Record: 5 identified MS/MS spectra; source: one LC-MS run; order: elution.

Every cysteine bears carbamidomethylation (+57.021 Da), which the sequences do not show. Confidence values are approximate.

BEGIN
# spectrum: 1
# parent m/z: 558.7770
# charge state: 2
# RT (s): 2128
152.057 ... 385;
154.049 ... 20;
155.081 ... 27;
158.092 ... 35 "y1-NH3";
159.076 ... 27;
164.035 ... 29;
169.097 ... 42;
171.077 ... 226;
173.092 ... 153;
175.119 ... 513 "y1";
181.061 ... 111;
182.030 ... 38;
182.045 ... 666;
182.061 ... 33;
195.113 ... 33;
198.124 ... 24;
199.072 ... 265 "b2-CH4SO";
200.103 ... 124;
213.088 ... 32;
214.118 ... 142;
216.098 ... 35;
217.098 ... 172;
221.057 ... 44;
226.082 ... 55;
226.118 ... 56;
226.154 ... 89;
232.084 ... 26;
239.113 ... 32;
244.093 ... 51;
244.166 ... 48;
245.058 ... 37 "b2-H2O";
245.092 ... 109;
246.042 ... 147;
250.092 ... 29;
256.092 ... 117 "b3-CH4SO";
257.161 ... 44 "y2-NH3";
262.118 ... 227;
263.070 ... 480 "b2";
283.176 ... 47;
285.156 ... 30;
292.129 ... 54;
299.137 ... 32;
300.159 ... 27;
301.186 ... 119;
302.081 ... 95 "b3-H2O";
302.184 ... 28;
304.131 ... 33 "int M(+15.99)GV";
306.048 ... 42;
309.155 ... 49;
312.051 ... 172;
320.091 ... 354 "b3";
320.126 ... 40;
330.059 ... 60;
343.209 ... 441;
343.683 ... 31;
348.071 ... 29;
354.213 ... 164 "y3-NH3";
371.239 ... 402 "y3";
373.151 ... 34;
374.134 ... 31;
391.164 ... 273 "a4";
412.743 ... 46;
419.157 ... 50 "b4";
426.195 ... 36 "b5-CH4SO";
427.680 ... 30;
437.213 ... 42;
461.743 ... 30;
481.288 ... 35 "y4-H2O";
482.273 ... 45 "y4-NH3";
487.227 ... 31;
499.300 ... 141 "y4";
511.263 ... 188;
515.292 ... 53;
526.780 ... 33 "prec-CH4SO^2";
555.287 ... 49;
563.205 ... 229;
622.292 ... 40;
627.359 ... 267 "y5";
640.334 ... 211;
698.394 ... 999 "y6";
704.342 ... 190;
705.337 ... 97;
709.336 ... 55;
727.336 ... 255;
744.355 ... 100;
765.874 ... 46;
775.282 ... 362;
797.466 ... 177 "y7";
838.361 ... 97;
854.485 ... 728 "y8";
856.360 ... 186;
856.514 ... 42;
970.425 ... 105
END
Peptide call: DM(+15.99)GVAQQPVR
How sure: confident, 99%
Chemical formula: C45H77N15O16S
Precursor mass error: +0.1 ppm
Neutral mass: 1115.539 Da

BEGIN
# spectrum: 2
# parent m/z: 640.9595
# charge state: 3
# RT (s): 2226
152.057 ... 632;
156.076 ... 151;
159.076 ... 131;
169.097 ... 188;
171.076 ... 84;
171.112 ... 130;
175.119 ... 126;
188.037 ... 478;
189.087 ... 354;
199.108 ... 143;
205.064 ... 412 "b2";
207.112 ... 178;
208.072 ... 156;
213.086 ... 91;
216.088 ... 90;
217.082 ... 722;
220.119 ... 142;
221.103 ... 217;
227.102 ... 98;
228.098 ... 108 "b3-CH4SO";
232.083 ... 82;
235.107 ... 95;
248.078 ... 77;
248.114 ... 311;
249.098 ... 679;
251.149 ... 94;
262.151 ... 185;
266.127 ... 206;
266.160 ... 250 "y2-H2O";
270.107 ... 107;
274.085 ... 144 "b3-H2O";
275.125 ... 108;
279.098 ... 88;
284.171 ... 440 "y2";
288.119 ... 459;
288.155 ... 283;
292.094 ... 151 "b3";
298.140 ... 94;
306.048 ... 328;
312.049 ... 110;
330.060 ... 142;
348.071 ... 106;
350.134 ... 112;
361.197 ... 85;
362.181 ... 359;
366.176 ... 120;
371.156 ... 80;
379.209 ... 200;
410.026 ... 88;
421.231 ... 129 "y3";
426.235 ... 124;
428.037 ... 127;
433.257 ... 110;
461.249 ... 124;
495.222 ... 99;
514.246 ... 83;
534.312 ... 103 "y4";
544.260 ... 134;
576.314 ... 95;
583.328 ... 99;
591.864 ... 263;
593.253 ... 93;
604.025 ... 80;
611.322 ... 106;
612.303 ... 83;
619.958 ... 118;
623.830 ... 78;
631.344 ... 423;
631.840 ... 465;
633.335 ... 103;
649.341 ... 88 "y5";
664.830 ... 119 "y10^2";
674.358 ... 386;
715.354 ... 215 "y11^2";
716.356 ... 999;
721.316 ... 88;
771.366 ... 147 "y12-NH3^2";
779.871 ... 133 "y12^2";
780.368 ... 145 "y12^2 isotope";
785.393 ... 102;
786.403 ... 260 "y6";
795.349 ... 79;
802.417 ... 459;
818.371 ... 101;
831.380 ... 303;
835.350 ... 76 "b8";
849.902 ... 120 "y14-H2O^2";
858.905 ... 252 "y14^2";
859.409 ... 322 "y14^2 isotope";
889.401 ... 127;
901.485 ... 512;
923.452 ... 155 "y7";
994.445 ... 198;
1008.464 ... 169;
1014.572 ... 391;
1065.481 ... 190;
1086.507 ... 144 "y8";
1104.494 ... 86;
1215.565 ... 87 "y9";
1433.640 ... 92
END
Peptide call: GM(+15.99)SAETLEYHHDLHHK
How sure: confident, 99%
Chemical formula: C82H121N25O27S
Precursor mass error: -0.9 ppm
Neutral mass: 1919.857 Da

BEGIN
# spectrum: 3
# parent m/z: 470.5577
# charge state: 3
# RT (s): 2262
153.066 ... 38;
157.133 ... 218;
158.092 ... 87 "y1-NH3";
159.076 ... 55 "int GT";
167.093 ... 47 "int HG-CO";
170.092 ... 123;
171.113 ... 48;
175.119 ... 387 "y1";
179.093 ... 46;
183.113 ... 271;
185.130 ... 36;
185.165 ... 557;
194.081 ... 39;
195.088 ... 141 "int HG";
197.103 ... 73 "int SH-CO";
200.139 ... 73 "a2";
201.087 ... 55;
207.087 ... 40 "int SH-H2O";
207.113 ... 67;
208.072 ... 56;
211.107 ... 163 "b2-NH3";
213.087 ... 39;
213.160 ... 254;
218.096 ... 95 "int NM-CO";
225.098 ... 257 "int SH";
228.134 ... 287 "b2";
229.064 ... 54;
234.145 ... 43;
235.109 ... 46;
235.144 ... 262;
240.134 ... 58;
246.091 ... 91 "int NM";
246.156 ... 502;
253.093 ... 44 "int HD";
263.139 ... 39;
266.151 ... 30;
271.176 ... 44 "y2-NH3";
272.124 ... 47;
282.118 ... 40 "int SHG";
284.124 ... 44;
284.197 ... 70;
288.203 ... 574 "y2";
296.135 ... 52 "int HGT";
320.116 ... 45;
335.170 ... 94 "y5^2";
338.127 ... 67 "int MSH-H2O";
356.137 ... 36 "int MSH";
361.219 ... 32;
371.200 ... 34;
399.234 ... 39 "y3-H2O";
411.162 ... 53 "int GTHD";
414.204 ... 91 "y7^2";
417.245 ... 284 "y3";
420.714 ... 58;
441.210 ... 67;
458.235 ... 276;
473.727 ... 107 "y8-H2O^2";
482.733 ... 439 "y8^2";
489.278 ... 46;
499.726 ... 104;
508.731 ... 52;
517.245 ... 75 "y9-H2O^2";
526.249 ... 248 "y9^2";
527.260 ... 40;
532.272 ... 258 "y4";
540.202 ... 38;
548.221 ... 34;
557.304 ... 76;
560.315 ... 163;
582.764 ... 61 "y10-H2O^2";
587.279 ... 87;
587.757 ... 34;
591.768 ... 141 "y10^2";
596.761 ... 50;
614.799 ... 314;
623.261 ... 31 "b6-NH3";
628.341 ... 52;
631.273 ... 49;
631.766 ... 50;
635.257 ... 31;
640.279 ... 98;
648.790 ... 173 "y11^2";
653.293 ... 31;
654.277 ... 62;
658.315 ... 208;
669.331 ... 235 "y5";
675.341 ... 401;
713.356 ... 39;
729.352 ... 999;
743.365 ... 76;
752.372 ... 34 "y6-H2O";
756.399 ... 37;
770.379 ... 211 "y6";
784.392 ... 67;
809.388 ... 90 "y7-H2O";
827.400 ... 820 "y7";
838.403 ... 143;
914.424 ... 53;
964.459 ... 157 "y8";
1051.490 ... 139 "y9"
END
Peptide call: LNMSHGTHDEIR
How sure: confident, 99%
Chemical formula: C57H92N20O20S
Precursor mass error: -0.3 ppm
Neutral mass: 1408.651 Da
Likely also present: IVAAEPDAR (2+), giving 213.160 [b2], 246.156 [y2], 284.197 [b3], 458.235 [y4], 587.279 [y5], 658.315 [y6], 729.352 [y7]

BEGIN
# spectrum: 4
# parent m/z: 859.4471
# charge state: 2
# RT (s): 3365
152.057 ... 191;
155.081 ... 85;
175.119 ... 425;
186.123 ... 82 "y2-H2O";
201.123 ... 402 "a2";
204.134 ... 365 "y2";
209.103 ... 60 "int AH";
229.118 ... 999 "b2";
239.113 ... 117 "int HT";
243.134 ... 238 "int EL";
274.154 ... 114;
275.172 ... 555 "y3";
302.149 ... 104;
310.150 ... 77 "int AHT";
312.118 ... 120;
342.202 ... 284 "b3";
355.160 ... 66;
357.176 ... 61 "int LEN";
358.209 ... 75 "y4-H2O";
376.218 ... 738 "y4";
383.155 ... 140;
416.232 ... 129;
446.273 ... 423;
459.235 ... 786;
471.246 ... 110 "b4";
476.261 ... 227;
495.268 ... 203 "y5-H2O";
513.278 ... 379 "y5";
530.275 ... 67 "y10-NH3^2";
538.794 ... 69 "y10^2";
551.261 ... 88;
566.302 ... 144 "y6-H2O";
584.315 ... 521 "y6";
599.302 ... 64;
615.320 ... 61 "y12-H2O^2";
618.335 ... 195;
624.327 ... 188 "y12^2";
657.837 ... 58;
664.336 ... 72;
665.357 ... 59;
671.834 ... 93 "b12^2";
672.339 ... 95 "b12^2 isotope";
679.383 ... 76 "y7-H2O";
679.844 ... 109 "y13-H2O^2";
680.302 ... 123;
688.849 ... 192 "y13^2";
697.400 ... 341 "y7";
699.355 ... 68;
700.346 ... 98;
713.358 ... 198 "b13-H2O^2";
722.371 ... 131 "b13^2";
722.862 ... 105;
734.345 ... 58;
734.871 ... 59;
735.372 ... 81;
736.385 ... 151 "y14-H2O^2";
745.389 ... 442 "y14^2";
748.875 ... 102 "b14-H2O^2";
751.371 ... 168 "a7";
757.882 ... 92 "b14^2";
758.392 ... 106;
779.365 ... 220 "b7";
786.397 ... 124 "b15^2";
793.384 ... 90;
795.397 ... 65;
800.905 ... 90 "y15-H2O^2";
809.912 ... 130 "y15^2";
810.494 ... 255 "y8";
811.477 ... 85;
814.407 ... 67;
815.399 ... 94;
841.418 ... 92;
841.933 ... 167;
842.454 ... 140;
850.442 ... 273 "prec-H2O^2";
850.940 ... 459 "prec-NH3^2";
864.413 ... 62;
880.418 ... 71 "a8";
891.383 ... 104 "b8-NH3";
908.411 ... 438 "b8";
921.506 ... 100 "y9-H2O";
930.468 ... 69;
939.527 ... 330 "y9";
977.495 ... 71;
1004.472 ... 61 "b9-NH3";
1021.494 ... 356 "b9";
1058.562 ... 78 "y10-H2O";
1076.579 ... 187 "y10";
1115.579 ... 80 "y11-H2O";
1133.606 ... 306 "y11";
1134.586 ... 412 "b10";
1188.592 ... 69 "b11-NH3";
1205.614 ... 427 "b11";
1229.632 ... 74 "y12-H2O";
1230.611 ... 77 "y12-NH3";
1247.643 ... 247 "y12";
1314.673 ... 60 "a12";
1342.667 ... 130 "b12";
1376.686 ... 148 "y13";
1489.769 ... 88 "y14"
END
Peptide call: VELENGHEIIAHTAGK
How sure: confident, 99%
Chemical formula: C74H120N22O25
Precursor mass error: +0.1 ppm
Neutral mass: 1716.880 Da

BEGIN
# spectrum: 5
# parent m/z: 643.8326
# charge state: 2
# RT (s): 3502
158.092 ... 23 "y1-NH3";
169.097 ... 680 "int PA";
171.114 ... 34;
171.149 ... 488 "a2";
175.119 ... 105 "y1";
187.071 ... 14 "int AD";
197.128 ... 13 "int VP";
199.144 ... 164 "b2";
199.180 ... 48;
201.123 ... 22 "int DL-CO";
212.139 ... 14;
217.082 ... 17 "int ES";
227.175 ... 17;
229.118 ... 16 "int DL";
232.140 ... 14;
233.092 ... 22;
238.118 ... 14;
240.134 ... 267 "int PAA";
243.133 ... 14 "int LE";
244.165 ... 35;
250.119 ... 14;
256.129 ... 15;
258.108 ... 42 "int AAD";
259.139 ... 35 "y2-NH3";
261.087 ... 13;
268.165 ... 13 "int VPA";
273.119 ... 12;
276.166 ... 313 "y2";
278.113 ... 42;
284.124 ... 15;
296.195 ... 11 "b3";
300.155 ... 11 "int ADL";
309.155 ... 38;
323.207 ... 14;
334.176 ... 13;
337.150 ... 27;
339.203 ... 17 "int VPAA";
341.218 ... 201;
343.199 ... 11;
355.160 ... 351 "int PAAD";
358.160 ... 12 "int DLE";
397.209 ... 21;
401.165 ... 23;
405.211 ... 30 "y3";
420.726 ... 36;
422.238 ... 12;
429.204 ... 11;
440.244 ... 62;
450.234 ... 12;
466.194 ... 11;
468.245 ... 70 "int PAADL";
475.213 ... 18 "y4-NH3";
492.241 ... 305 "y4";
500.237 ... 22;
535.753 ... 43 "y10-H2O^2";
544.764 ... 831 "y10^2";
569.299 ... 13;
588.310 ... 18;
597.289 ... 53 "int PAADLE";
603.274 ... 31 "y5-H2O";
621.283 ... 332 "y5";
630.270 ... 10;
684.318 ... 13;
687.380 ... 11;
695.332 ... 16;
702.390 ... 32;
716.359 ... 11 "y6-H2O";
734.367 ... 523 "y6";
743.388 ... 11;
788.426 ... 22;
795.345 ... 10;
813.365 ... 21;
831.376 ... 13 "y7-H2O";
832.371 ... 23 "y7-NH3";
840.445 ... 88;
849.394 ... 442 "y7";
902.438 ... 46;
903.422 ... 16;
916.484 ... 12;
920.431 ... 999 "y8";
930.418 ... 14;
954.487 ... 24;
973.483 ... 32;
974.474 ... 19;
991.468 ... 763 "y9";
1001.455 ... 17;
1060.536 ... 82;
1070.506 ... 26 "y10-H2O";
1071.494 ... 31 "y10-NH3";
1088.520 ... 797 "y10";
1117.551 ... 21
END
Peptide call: VVPAADLESETR
How sure: confident, 99%
Chemical formula: C54H91N15O21
Precursor mass error: -0.6 ppm
Neutral mass: 1285.651 Da

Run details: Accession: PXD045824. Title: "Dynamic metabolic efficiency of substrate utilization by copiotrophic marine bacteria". Species listed for the study: Alteromonas macleodii and Ruegeria pomeroyi DSS-3. Conditions of this sample: strain: DSS-3; material: cells; medium: glucose + acetate. The proteins had been digested by trypsin. Measured on Orbitrap Fusion.